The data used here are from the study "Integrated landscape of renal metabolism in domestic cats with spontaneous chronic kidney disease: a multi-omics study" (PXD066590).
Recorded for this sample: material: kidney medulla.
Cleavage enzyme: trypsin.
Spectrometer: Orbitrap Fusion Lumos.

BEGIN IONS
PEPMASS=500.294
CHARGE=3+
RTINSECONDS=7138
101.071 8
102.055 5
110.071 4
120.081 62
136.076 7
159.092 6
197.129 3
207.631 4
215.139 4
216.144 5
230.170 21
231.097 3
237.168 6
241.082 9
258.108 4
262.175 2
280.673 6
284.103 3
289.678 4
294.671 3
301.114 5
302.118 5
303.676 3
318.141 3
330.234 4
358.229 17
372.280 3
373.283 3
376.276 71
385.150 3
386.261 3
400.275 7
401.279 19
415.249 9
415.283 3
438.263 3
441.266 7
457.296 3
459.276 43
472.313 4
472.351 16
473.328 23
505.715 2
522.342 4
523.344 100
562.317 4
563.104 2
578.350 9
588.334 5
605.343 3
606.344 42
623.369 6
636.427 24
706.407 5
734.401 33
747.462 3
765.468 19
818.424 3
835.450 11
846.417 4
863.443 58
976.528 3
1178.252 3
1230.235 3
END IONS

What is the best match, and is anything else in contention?
(tmt)-QTFQELFK(tmt) (secure, 99%)

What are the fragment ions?
| m/z | ion |
|---|---|
| 101.07 | imm. Q |
| 102.06 | imm. E |
| 120.08 | imm. F |
| 230.17 | intact tag |
| 258.11 | internal QE |
| 262.18 | y2²⁺ |
| 330.23 | a1 |
| 358.23 | b1 |
| 376.28 | y1 |
| 438.26 | y5-H2O²⁺ |
| 441.27 | b2-H2O |
| 459.28 | b2 |
| 523.34 | y2 |
| 562.32 | y7-H2O²⁺ |
| 578.35 | a3 |
| 588.33 | b3-H2O |
| 606.34 | b3 |
| 636.43 | y3 |
| 706.41 | a4 |
| 734.40 | b4 |
| 747.46 | y4-H2O |
| 765.47 | y4 |
| 835.45 | a5 |
| 846.42 | b5-NH3 |
| 863.44 | b5 |
| 976.53 | b6 |

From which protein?
Glucosylceramidase beta 3 (gene/pseudogene) (GBA3, A0ABI7ZG03), residues 395 to 402.

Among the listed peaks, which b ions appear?
b1, b2, b3, b4, b5 and b6.